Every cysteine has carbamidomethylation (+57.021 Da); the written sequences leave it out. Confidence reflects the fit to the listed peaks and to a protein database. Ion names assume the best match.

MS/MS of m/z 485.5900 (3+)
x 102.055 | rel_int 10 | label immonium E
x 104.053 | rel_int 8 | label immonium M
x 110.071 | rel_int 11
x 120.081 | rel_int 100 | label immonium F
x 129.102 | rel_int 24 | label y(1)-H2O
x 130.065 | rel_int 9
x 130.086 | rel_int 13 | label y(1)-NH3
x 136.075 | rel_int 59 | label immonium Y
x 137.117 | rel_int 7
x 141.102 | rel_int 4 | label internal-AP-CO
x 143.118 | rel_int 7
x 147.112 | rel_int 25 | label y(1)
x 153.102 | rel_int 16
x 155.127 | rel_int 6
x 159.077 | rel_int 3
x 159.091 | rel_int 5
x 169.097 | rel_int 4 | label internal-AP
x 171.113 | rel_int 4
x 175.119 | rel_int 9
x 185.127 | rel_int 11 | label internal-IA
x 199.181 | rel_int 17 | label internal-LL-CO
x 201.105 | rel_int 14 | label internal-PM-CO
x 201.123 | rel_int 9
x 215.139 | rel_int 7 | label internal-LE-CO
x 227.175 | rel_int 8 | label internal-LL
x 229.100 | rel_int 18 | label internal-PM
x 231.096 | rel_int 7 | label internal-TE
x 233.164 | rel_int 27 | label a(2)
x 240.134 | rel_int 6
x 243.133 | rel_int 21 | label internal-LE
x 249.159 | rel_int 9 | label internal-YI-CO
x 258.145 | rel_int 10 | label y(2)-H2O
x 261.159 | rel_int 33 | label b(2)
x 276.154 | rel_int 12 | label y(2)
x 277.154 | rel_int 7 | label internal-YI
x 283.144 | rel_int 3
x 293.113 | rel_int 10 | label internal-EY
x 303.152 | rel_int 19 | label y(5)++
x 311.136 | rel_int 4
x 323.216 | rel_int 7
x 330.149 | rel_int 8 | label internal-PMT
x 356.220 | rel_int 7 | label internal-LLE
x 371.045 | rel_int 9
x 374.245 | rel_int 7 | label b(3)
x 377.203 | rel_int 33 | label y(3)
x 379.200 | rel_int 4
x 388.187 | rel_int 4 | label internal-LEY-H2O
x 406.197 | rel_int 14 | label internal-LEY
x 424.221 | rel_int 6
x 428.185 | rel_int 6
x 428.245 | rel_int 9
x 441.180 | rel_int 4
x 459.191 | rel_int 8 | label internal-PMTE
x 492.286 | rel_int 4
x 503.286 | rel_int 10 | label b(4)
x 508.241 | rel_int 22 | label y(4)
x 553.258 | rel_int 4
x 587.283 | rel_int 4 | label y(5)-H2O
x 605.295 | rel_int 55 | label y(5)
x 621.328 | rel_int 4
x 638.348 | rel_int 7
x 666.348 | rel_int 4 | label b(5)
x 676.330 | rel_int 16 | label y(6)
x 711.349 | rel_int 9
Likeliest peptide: FLLEYIAPMTEK [high, 99%]
Modified residues: none | Elemental formula: C69H107N13O19S | Calculated mass: 1453.7527 Da | Bonds covered: 10 of 11 | Species: Homo sapiens | Measured neutral mass: 1453.748 Da | Residues the ladder does not order: F1-L2

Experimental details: The sample is from Homo sapiens. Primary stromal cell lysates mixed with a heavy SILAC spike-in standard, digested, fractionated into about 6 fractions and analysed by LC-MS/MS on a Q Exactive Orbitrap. Recorded for this sample: material: eutopic endometrial stromal cells; method: SILAC spike-in standard, Q Exactive LC-MS/MS. Digestion of the proteins employed trypsin. Fragmentation was carried out by HCD.